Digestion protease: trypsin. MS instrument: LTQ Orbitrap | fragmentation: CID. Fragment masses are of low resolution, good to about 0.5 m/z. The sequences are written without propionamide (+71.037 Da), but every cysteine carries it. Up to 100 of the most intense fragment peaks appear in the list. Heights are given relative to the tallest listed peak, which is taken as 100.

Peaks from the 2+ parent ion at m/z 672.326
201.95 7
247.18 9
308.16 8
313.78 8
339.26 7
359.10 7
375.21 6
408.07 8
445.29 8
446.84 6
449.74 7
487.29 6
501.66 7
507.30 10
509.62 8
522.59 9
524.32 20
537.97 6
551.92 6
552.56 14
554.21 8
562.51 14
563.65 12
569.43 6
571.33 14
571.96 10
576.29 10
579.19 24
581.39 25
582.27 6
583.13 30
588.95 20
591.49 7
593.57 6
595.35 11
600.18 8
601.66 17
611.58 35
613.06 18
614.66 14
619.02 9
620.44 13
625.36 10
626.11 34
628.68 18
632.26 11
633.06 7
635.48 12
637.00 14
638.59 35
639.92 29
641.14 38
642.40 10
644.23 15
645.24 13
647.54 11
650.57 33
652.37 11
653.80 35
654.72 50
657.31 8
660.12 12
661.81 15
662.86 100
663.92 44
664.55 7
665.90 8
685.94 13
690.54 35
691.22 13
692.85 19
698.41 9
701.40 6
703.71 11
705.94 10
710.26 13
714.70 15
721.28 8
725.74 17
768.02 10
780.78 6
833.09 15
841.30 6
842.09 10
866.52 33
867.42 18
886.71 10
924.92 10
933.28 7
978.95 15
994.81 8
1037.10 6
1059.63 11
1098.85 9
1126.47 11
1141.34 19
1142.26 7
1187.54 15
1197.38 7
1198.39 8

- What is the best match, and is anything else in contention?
  TTCTGVEMFRK - 95%

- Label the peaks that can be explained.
  662.86 precursor-H2O++; 866.52 y7; 581.39 y4; 867.42 y7 13C; 571.33 y9++; 710.26 y5; 359.10 b3-H2O; 582.27 y4 13C

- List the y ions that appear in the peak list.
  y4, y5, y7 and y9.